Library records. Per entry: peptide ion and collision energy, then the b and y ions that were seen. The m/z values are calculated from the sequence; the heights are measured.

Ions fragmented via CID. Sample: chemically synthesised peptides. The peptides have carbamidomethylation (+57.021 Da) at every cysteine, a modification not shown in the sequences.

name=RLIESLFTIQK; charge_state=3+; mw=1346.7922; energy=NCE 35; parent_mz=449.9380
#m/z	rel. int. %	ion
147.113	11	y1
192.142	1	b3++
194.631	1	y3++
245.155	4	y4++
256.663	4	b4++
270.192	1	b2
275.171	3	y2
300.179	7	b5++
318.689	46	y5++
356.721	38	b6++
375.231	10	y6++
383.277	7	b3
388.255	12	y3
418.747	9	y7++
430.255	29	b7++
480.779	17	b8++
483.269	2	y8++
489.303	38	y4
512.319	16	b4
537.321	8	b9++
596.353	1	y10++
599.351	45	b5
601.351	36	b10++
636.372	100	y5
712.435	33	b6
749.456	2	y6
836.488	3	y7
859.504	2	b7
960.551	1	b8
965.530	1	y8
1073.635	1	b9

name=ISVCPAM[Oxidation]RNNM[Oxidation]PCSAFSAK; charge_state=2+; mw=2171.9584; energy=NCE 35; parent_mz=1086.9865
#m/z	rel. int. %	ion
305.182	4	y3
452.250	20	y4
460.222	8	b4
507.723	2	y9++
523.250	16	b9++
523.287	16	y5
557.275	10	b5
580.271	3	b10++
610.320	14	y6
621.766	1	y11++
628.312	14	b6
653.789	3	b11++
702.315	9	b12++
770.350	6	y7
773.334	1	y13++
775.348	6	b7
808.853	8	y14++
825.846	37	b14++
857.379	27	y15++
861.365	6	b15++
867.403	100	y8
931.449	9	b8
934.899	6	b16++
937.394	39	y16++
978.415	4	b17++
986.928	32	y17++
1013.934	28	b18++
1014.438	44	y9
1030.444	20	y18++
1128.481	6	y10
1159.535	12	b10
1242.524	43	y11
1306.570	53	b11
1398.625	8	y12
1545.661	3	y13
1563.653	3	b13
1616.698	1	y14
1650.686	7	b14
1713.751	11	y15
1721.723	17	b15
1868.791	6	b16
1873.781	5	y16

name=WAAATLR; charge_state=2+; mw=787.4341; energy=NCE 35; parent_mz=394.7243
#m/z	rel. int. %	ion
175.119	3	y1
258.124	44	b2
266.166	1	y5++
288.203	7	y2
301.685	1	y6++
329.161	15	b3
389.251	6	y3
400.198	1	b4
460.288	22	y4
501.246	1	b5
531.325	100	y5
602.362	14	y6
614.330	1	b6

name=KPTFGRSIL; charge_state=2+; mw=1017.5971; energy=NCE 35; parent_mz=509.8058
#m/z	rel. int. %	ion
226.155	38	b2
245.186	1	y2
266.150	1	b5++
273.174	1	y5++
327.203	1	b3
332.218	1	y3
344.200	1	b6++
346.708	2	y6++
387.716	3	b7++
397.232	3	y7++
444.259	40	b8++
445.758	82	y8++
474.271	3	b4
488.319	5	y4
531.293	1	b5
545.341	18	y5
687.394	1	b6
692.409	40	y6
774.426	1	b7
793.457	57	y7
887.510	1	b8
890.509	100	y8

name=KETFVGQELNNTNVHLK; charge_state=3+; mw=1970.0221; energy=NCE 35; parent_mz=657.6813
#m/z	rel. int. %	ion
199.132	1	y3++
248.666	1	y4++
258.145	14	b2
260.197	13	y2
303.168	2	b5++
305.687	1	y5++
331.679	2	b6++
356.211	4	y6++
359.193	7	b3
395.708	5	b7++
397.256	33	y3
413.233	12	y7++
460.230	17	b8++
470.254	22	y8++
496.324	23	y4
506.261	14	b4
516.772	9	b9++
526.796	22	y9++
573.793	15	b10++
591.317	19	y10++
605.329	82	b5
610.367	42	y5
630.815	19	b11++
662.351	6	b6
681.338	12	b12++
683.857	59	y12++
711.415	49	y6
733.392	27	y13++
738.360	5	b13++
787.894	12	b14++
790.409	38	b7
806.926	14	y14++
825.458	60	y7
856.424	65	b15++
857.450	88	y15++
912.966	100	b16++
919.452	82	b8
921.971	79	y16++
939.501	89	y8
1032.536	27	b9
1052.585	19	y9
1146.579	10	b10
1181.627	7	y10
1260.622	3	b11
1309.686	1	y11
1361.670	1	b12
1366.707	2	y12
1465.776	1	y13
1475.713	1	b13
1574.781	1	b14
1612.844	1	y14

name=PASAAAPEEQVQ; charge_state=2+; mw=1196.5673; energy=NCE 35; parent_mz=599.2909
#m/z	rel. int. %	ion
169.097	1	b2
246.145	1	y2
256.129	1	b3
327.166	2	b4
374.203	1	y3
398.203	12	b5
469.241	100	b6
503.246	2	y4
566.293	2	b7
632.289	1	y5
695.336	3	b8
729.341	66	y6
800.378	9	y7
824.378	3	b9
871.416	1	y8
942.453	1	y9
952.437	8	b10
1029.485	1	y10
1051.505	20	b11
1100.522	1	y11

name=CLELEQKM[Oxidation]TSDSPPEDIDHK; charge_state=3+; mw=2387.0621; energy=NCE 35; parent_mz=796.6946
#m/z	rel. int. %	ion
256.645	1	y4++
274.122	16	b2
284.172	21	y2
314.158	4	y5++
399.199	11	y3
403.165	41	b3
427.206	13	y7++
451.226	8	b7++
475.733	58	y8++
512.283	17	y4
516.249	13	b4
519.249	52	y9++
524.744	7	b8++
575.268	25	b9++
576.762	8	y10++
618.784	20	b10++
620.278	7	y11++
627.310	15	y5
645.291	16	b5
670.802	5	y12++
676.297	21	b11++
719.813	59	b12++
744.320	14	y13++
756.352	22	y6
773.350	19	b6
808.367	7	y14++
816.866	5	b14++
853.405	78	y7
872.396	13	y15++
881.387	12	b15++
901.445	14	b7
936.918	10	y16++
938.901	7	b16++
950.458	100	y8
995.443	4	b17++
1037.490	31	y9
1048.480	29	b8
1052.956	17	b18++
1057.981	39	y18++
1114.523	10	y19++
1149.528	8	b9
1152.517	27	y10
1236.560	6	b10
1239.549	9	y11
1340.596	2	y12
1351.587	26	b11
1438.619	31	b12
1487.632	2	y13
1535.672	2	b13

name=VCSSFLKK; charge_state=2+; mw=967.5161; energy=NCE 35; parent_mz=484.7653
#m/z	rel. int. %	ion
147.113	3	y1
260.106	21	b2
275.208	4	y2
347.138	2	b3
355.216	1	y6++
388.292	3	y3
411.713	1	b7++
434.170	1	b4
435.231	57	y7++
535.360	6	y4
581.239	2	b5
622.392	9	y5
694.323	6	b6
709.424	100	y6
822.418	5	b7
869.455	14	y7

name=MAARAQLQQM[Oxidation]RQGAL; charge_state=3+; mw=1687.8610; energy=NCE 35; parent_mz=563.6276
#m/z	rel. int. %	ion
203.085	3	b2
203.139	3	y2
251.134	1	b5++
260.160	1	y3
274.122	1	b3
315.163	1	b6++
346.181	1	y6++
371.705	3	b7++
388.219	1	y4
410.211	3	y7++
430.223	1	b4
435.734	11	b8++
474.240	4	y8++
499.764	9	b9++
501.260	2	b5
530.782	5	y9++
544.320	6	y5
573.281	2	b10++
594.811	1	y10++
629.319	4	b6
630.330	2	y11++
651.332	9	b11++
691.356	6	y6
708.380	3	y12++
715.361	15	b12++
742.403	4	b7
743.872	47	b13++
743.899	47	y13++
779.391	100	b14++
779.418	100	y14++
819.414	11	y7
870.461	2	b8
947.473	2	y8
998.520	1	b9
1060.557	1	y9
1145.555	1	b10
1188.615	1	y10
1259.652	1	y11